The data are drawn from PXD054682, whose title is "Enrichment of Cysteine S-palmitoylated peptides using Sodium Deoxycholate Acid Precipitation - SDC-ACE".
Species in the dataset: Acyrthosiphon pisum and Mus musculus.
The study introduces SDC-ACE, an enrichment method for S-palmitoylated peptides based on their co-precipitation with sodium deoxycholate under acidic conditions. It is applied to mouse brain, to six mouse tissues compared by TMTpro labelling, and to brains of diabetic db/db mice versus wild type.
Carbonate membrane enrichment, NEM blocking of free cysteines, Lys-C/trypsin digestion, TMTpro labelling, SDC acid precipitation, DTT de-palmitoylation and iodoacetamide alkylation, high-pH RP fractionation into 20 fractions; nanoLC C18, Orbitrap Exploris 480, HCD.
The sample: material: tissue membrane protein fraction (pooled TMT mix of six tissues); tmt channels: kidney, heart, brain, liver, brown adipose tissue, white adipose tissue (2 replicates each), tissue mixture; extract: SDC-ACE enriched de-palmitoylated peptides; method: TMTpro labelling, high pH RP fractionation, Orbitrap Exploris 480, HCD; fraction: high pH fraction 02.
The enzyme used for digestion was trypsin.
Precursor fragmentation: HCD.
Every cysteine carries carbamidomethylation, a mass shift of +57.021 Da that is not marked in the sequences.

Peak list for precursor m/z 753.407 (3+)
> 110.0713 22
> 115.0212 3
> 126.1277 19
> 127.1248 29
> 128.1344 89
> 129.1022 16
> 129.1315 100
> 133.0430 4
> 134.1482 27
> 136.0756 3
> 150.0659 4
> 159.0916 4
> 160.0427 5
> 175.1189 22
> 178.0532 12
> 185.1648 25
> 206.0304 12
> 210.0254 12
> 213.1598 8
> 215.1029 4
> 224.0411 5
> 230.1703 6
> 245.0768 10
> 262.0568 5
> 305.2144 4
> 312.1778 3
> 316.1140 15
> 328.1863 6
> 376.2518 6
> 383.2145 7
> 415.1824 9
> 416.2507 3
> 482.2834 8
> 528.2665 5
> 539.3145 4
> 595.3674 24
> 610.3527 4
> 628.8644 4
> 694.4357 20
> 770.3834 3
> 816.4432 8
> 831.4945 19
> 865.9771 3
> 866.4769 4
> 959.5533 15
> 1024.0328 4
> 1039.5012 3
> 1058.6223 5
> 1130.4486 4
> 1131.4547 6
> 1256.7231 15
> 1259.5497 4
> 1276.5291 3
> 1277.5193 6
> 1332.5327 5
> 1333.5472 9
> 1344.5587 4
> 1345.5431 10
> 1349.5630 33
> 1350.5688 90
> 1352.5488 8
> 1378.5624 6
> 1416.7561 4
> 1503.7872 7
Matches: {"IVDEAVKSCPTVQHVLVAHR": "99%"}
Modified residues: only the fixed ones | Calculated monoisotopic mass: 2257.2001 Da | Backbone bonds with an ion: 16 of 19 | Organism: Mus musculus | Order not shown by the fragments: I1-V2, E4-A5, P10-T11
Identified fragments:
immonium H: 110.0713
immonium C(cam): 133.0430
y1: 175.1189
a2: 185.1648
b2: 213.1598
y2: 312.1778
int. DEA: 316.1140
b3: 328.1863
y3: 383.2145
int. VDEA: 415.1824
y7(2+): 416.2507
y4: 482.2834
b5: 528.2665
y5: 595.3674
y11(2+): 628.8644
y6: 694.4357
y14(2+): 816.4432
y7: 831.4945
y15(2+): 865.9771
y15(2+)+i: 866.4769
y8: 959.5533
y9: 1058.6223
y11: 1256.7231
y12: 1416.7561
y13: 1503.7872